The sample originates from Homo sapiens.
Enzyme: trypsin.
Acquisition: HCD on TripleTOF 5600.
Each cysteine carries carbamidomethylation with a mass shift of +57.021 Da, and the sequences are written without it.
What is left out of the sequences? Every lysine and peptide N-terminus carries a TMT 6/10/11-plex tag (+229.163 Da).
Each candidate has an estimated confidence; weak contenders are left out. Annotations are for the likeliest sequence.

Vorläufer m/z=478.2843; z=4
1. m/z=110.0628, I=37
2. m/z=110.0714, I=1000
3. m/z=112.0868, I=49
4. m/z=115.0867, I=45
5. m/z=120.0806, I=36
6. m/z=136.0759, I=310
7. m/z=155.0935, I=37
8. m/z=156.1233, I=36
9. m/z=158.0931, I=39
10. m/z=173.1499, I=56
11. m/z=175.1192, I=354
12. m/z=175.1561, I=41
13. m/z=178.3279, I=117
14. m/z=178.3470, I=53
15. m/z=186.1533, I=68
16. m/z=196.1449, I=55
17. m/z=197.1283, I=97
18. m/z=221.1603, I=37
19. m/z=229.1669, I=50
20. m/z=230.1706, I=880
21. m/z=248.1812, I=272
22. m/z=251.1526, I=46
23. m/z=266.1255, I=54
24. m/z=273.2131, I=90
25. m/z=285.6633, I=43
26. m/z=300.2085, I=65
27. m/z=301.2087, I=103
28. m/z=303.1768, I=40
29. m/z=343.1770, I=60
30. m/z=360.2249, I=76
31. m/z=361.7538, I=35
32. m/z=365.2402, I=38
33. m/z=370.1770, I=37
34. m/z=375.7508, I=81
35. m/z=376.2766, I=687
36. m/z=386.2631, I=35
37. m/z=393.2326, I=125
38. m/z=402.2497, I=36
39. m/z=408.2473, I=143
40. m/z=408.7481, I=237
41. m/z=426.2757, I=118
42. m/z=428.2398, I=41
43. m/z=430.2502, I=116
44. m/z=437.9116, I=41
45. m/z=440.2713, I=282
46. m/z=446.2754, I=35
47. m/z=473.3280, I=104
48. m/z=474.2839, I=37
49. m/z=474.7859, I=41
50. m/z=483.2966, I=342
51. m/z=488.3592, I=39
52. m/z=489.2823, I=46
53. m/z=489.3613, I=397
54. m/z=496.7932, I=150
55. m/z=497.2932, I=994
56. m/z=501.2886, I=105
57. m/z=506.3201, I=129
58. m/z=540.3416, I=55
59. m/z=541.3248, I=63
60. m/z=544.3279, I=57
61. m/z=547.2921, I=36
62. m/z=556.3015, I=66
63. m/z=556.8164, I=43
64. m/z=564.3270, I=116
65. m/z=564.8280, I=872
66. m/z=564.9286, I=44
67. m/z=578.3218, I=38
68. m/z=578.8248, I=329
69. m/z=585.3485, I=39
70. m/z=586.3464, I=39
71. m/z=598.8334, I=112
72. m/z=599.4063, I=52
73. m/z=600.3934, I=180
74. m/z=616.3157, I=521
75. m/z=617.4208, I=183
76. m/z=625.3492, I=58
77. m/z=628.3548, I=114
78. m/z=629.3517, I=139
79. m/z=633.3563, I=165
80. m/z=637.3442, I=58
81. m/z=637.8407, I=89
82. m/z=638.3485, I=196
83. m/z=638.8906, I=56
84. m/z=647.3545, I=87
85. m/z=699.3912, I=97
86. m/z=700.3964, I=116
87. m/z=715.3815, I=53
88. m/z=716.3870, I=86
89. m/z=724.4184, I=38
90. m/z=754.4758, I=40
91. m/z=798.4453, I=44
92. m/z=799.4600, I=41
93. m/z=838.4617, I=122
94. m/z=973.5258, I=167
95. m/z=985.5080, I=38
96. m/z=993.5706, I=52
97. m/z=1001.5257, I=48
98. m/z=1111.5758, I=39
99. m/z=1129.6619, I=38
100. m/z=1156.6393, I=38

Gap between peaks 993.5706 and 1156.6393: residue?
The two peaks differ by 163.0687; this matches tyrosine (Y), residue mass 163.0633.

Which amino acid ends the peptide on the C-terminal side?
Lysine (K)

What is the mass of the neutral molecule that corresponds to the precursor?
Taking the proton mass 1.00728 off the m/z and then multiplying by 4 gives 1909.108 Da.

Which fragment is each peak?
mz,ion
376.28,y1+ +K
489.36,y2+ +I
617.42,y3+ +Q
754.48,y4+ +H
393.23,b1+ +Y
375.75,b2++ +K
440.27,b3++ +E
993.57,b4+ +N
497.29,b4++
1156.64,b5+ +Y
578.82,b5++
647.35,b6++ +H
599.41,y3-H2O+
600.39,y3-NH3+
638.35,b6-H2O++
365.24,a1+
110.07,imm. H
136.08,imm. Y
230.17,cleaved tag

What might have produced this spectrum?
YKENYHQIK 0.99

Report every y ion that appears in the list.
y1, y2, y3 and y4.